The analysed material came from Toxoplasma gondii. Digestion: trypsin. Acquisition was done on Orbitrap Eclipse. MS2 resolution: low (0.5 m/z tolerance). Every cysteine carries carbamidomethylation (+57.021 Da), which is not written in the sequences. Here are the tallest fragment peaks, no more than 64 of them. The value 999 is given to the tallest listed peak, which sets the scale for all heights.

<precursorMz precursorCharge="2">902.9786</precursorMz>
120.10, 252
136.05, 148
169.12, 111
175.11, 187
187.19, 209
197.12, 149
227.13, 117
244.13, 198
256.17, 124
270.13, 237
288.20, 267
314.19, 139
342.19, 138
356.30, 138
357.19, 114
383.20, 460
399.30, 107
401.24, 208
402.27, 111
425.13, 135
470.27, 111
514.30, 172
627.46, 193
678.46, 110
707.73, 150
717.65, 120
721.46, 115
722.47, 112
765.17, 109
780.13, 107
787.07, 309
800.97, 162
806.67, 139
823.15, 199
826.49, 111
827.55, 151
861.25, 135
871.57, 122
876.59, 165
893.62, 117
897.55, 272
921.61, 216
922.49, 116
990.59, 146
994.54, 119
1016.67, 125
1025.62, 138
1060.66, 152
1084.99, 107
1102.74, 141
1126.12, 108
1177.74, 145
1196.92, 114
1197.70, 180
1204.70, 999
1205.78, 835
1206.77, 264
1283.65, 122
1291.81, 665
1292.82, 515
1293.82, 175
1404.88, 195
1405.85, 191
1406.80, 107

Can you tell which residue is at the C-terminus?
The residue is arginine (R).

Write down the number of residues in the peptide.
It contains 17 residues.

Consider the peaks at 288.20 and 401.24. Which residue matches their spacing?
Subtraction gives 113.04, which matches the residue mass of leucine or isoleucine (L/I) (113.08).

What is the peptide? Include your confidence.
DATLLSPADSLFSLQAR, 0.99

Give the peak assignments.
{"imm(F)": 120.10, "b2-H2O": 169.12, "y1": 175.11, "b2": 187.19, "b3-H2O": 270.13, "b3": 288.20, "y3-H2O": 356.30, "b4-H2O": 383.20, "b4": 401.24, "b5": 514.30, "y6": 721.46, "y8": 921.61, "y8 iso1": 922.49, "y11": 1204.70, "y11 iso1": 1205.78, "y12": 1291.81, "y12 iso1": 1292.82, "y13": 1404.88, "y13 iso1": 1405.85}

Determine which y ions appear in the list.
y1, y6, y8, y11, y12 and y13.

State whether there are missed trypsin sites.
None were missed.

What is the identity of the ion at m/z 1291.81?
m/z: 1291.81 | Ion: y12 | Description: the last 12 residues (SPADSLFSLQAR), charge 1+